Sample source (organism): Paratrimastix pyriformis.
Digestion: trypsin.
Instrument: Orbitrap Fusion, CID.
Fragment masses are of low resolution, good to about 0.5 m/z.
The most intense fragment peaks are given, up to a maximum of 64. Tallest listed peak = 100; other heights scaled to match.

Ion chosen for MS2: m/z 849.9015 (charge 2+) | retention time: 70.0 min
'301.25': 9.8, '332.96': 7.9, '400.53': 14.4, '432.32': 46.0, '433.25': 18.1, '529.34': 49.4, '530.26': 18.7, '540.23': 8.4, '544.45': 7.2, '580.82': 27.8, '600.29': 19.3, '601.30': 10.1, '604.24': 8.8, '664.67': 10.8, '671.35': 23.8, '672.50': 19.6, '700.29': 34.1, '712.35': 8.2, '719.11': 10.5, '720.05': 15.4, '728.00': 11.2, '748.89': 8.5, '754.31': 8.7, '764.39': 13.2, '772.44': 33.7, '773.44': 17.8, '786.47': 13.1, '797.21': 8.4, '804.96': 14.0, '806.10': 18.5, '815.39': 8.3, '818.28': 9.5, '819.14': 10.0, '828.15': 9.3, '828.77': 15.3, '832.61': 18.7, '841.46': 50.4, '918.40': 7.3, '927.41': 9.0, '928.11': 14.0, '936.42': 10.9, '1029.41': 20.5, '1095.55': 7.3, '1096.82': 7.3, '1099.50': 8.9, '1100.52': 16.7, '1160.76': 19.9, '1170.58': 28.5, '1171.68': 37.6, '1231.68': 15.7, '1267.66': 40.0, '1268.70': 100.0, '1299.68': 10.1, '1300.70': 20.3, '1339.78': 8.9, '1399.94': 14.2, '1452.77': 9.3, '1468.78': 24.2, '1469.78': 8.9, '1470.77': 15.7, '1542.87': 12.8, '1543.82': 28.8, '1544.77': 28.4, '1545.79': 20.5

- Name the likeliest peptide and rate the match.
  [TMT6plex]-GLEAATYC[Carbamidomethyl]GDAEGR - 0.99

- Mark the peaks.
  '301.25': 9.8 n/a, '332.96': 7.9 n/a, '400.53': 14.4 b2, '432.32': 46.0 y4, '433.25': 18.1 y4+i, '529.34': 49.4 b3, '530.26': 18.7 b3+i, '540.23': 8.4 n/a, '544.45': 7.2 n/a, '580.82': 27.8 n/a, '600.29': 19.3 b4, '601.30': 10.1 b4+i, '604.24': 8.8 y6, '664.67': 10.8 n/a, '671.35': 23.8 b5, '672.50': 19.6 n/a, '700.29': 34.1 n/a, '712.35': 8.2 n/a, '719.11': 10.5 n/a, '720.05': 15.4 n/a, '728.00': 11.2 n/a, '748.89': 8.5 n/a, '754.31': 8.7 b6-H2O, '764.39': 13.2 y7, '772.44': 33.7 b6, '773.44': 17.8 b6+i, '786.47': 13.1 n/a, '797.21': 8.4 n/a, '804.96': 14.0 n/a, '806.10': 18.5 n/a, '815.39': 8.3 n/a, '818.28': 9.5 n/a, '819.14': 10.0 n/a, '828.15': 9.3 n/a, '828.77': 15.3 n/a, '832.61': 18.7 n/a, '841.46': 50.4 n/a, '918.40': 7.3 b7-NH3, '927.41': 9.0 y8, '928.11': 14.0 n/a, '936.42': 10.9 n/a, '1029.41': 20.5 n/a, '1095.55': 7.3 b8, '1096.82': 7.3 n/a, '1099.50': 8.9 y10, '1100.52': 16.7 n/a, '1160.76': 19.9 n/a, '1170.58': 28.5 y11, '1171.68': 37.6 n/a, '1231.68': 15.7 n/a, '1267.66': 40.0 b10, '1268.70': 100.0 n/a, '1299.68': 10.1 y12, '1300.70': 20.3 n/a, '1339.78': 8.9 n/a, '1399.94': 14.2 n/a, '1452.77': 9.3 n/a, '1468.78': 24.2 n/a, '1469.78': 8.9 n/a, '1470.77': 15.7 n/a, '1542.87': 12.8 n/a, '1543.82': 28.8 n/a, '1544.77': 28.4 n/a, '1545.79': 20.5 n/a

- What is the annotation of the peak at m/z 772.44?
  At m/z 772.44 the ion is b6, which denotes the first 6 residues (GLEAAT), charge 1+.

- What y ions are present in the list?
  y4, y6, y7, y8, y10, y11 and y12.

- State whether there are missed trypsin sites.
  It has none.

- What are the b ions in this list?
  b2, b3, b4, b5, b6, b8 and b10.